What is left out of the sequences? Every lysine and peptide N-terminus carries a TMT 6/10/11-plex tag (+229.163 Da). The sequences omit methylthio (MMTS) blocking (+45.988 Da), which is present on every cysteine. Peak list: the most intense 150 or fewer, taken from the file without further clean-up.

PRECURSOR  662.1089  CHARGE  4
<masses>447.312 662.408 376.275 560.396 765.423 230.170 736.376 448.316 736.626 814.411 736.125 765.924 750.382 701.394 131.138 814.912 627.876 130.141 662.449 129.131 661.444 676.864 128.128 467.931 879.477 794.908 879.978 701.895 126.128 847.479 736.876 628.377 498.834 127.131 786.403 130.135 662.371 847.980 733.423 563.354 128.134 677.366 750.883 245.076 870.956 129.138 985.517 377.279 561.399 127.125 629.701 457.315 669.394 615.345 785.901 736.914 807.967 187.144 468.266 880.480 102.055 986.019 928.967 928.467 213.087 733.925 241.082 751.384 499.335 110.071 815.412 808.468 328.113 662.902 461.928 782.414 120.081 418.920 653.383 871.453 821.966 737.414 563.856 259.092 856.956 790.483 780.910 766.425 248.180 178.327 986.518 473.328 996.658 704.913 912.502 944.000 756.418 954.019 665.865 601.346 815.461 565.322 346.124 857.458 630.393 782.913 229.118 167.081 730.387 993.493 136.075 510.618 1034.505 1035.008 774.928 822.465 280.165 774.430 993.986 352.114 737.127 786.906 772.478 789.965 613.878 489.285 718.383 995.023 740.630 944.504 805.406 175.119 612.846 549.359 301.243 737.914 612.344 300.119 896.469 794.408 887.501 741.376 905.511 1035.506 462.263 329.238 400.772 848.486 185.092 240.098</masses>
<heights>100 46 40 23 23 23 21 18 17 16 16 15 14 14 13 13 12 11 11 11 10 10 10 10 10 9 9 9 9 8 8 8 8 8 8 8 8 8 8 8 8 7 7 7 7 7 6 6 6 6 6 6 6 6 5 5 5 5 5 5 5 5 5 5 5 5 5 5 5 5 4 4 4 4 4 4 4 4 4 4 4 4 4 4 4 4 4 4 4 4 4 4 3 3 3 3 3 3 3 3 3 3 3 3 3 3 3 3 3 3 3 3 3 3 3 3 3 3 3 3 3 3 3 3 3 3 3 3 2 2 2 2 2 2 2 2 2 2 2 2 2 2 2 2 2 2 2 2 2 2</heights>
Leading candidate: VKNLT[Phospho]EEM[Oxidation]AGLDETIAK [very high]
Modifications: phosphorylation on T5 and oxidation on M8
Chemical formula: C103[13C]12H197N23[15N]3O39PS
Monoisotopic mass: 2644.4003 Da
Explained intensity: 63%
Cleavages seen: 13 of 16
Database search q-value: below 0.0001
Residues whose order the peaks leave open: K2-N3, T5-E6, E13-T14
Fragment assignments: E immonium at 102.06 | reporter at 126.13 | reporter at 127.13 | reporter at 127.13 | reporter at 128.13 | reporter at 128.13 | reporter at 129.13 | reporter at 129.14 | reporter at 130.14 | reporter at 130.14 | reporter at 131.14 | int(LD) at 229.12 | cleaved tag at 230.17 | int(EE-H2O) at 241.08 | int(DE) at 245.08 | int(EE) at 259.09 | a1 at 301.24 | int(DET-H2O) at 328.11 | b1 at 329.24 | int(DET) at 346.12 | y1 at 376.28 | y1 iso1 at 377.28 | b3^2+ at 400.77 | y2 at 447.31 | y2 iso1 at 448.32 | b4^2+ at 457.32 | b5-H3PO4^2+ at 498.83 | b5-H3PO4^2+ iso1 at 499.34 | y3 at 560.40 | y3 iso1 at 561.40 | b6-H3PO4^2+ at 563.35 | b6-H3PO4^2+ iso1 at 563.86 | y9-NH3^2+ at 565.32 | b6^2+ at 612.34 | b6^2+ iso1 at 612.85 | b7-H3PO4^2+ at 627.88 | b7-H3PO4^2+ iso1 at 628.38 | b7^2+ at 676.86 | b7^2+ iso1 at 677.37 | b8-H3PO4^2+ at 701.39 | b8-H3PO4^2+ iso1 at 701.90 | b9-H3PO4^2+ at 736.91 | b9-H3PO4^2+ iso1 at 737.41 | b9-H3PO4^2+ iso2 at 737.91 | b8-H2O^2+ at 741.38 | b8^2+ at 750.38 | b8^2+ iso1 at 750.88 | b8^2+ iso2 at 751.38 | b10-H3PO4^2+ at 765.42 | b10-H3PO4^2+ iso1 at 765.92 | b10-H3PO4^2+ iso2 at 766.43 | y5-H2O at 772.48 | b9^2+ at 785.90 | b9^2+ iso1 at 786.40 | b9^2+ iso2 at 786.91 | y5 at 790.48 | b10-H2O^2+ at 805.41 | b10^2+ at 814.41 | b10^2+ iso1 at 814.91 | b10^2+ iso2 at 815.41 | b11-H3PO4^2+ at 821.97 | b11-H3PO4^2+ iso1 at 822.47 | b11^2+ at 870.96 | b11^2+ iso1 at 871.45 | b12-H3PO4^2+ at 879.48 | b12-H3PO4^2+ iso1 at 879.98 | b12-H3PO4^2+ iso2 at 880.48 | y6-H2O at 887.50 | y6 at 905.51 | b12^2+ at 928.47 | b12^2+ iso1 at 928.97 | b13-H3PO4^2+ at 944.00 | b13-H3PO4^2+ iso1 at 944.50 | b5-H3PO4 at 996.66 | b14-H2O^2+ at 1034.51 | b14-H2O^2+ iso1 at 1035.01 | b14-H2O^2+ iso2 at 1035.51

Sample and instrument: The specimen is from Mus musculus. The sample: strain: C57BL/6J; material: quadriceps muscle; extract: TiO2 phosphopeptide enrichment (acetyl-lysine flow-through); sex: male; mixed groups: young, aged, aged + Corylin, pooled reference. Proteins were digested with trypsin. For these measurements the instrument was Orbitrap Fusion Lumos.